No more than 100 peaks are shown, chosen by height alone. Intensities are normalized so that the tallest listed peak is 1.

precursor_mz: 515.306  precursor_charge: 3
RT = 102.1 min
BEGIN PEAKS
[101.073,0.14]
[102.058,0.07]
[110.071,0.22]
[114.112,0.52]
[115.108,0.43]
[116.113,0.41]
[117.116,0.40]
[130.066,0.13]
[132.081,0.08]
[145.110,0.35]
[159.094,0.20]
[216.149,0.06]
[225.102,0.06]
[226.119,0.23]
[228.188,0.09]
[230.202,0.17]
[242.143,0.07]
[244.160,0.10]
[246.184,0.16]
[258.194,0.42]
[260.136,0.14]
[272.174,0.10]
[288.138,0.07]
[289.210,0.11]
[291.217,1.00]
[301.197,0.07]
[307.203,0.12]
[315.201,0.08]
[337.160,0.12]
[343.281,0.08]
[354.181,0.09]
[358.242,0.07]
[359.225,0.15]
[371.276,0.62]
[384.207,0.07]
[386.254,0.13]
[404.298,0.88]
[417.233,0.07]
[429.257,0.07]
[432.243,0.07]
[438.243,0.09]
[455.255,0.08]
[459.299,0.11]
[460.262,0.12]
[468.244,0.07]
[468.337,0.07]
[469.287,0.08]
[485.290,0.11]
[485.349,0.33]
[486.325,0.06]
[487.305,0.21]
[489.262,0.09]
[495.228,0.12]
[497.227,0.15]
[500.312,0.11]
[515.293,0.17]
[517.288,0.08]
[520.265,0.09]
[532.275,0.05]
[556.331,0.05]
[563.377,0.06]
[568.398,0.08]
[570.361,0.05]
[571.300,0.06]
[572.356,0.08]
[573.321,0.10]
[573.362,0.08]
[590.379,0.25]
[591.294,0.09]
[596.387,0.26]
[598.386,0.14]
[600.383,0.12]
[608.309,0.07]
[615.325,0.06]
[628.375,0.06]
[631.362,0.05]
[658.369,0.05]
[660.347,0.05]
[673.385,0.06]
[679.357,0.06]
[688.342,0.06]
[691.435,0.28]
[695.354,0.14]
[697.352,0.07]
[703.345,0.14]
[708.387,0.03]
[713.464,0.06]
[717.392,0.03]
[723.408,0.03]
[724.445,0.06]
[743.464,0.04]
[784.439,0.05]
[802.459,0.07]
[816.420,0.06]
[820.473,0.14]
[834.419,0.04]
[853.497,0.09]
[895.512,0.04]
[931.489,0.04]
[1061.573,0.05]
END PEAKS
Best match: [+144.1021]-LLPQQETWLK[+144.1021] - 0.99
Modifications: an iTRAQ 4-plex tag on the N-terminus and an iTRAQ 4-plex tag on K10 | Calculated monoisotopic mass: 1542.9013 Da | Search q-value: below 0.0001 | From protein: Methylthioribose-1-phosphate isomerase (mtnA, A0A2W1K5F3) | Position in protein: 24-33 | Taxon: Acidithiobacillus ferrooxidans | Precursor neutral mass: 1542.896 Da
Ion assignments: 101.073 (immonium Q), 114.112 (tag reporter), 115.108 (tag reporter), 116.113 (tag reporter), 117.116 (tag reporter), 145.110 (cleaved tag), 159.094 (immonium W), 230.202 (a1), 258.194 (b1), 291.217 (y1), 343.281 (a2), 354.181 (int PQQ), 371.276 (b2), 404.298 (y2), 468.337 (b3), 568.398 (a4), 573.362 (y3-NH3), 590.379 (y3), 596.387 (b4), 691.435 (y4), 724.445 (b5), 802.459 (y5-H2O), 820.473 (y5), 853.497 (b6), 931.489 (y6-NH3)

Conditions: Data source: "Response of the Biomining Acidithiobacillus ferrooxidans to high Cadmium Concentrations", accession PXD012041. The sample was obtained from Acidithiobacillus ferrooxidans ATCC 53993. The sample: strain: ATCC 53993; material: cells; itraq mix: control (114), adapted to 100 mM CdSO4 (115), 60 min shock in 75 mM CdSO4 (116). Proteins were digested with trypsin. Spectrometer: TripleTOF 5600.